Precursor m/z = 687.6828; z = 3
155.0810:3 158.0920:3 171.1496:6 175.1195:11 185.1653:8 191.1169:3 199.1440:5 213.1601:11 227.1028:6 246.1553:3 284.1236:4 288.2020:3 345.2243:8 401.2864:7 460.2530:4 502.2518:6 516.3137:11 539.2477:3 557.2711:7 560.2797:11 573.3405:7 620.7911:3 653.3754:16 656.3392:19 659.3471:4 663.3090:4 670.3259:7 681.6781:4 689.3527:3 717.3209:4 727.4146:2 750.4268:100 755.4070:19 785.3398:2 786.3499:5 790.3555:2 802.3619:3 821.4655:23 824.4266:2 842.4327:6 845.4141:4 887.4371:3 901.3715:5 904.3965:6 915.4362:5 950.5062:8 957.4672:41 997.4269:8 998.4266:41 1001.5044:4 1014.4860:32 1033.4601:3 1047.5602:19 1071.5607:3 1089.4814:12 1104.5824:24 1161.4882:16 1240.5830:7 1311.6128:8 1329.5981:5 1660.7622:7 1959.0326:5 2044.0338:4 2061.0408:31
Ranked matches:
#1 VERGDVVSDGPEAPHDILR, 0.99
Mods: none
Formula: C87H141N27O31
Theoretical neutral mass: 2060.0287 Da
Mass error: -1.0 ppm
Taxon: Enterobacter cloacae
Observed mass: 2060.027 Da
Ion assignments:
750.4268: y6
957.4672: b9
1014.4860: b10
2061.0408: p
1104.5824: y10
821.4655: y7
1047.5602: y9
755.4070: b7
656.3392: b6
653.3754: y5
516.3137: y4
175.1195: y1
1311.6128: b13
950.5062: y8
1660.7622: b16
557.2711: b5
1240.5830: b12
401.2864: y3
842.4327: b8
171.1496: internal VV-CO
227.1028: internal PE
199.1440: internal VV
284.1236: internal GPE
681.6781: p-H2O^3
620.7911: b12^2
288.2020: y2
158.0920: y1-NH3
155.0810: internal GP
727.4146: a7
824.4266: b8-H2O

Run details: The sample was obtained from Enterobacter cloacae. Experimental condition: strain: ATCC 23355; material: cell lysate; extract: streptavidin enrichment of click-labelled proteins. Proteins were proteolysed with trypsin. Data were collected on Q Exactive Plus. Fragments with a clear isotope pattern were recalculated as singly charged ions.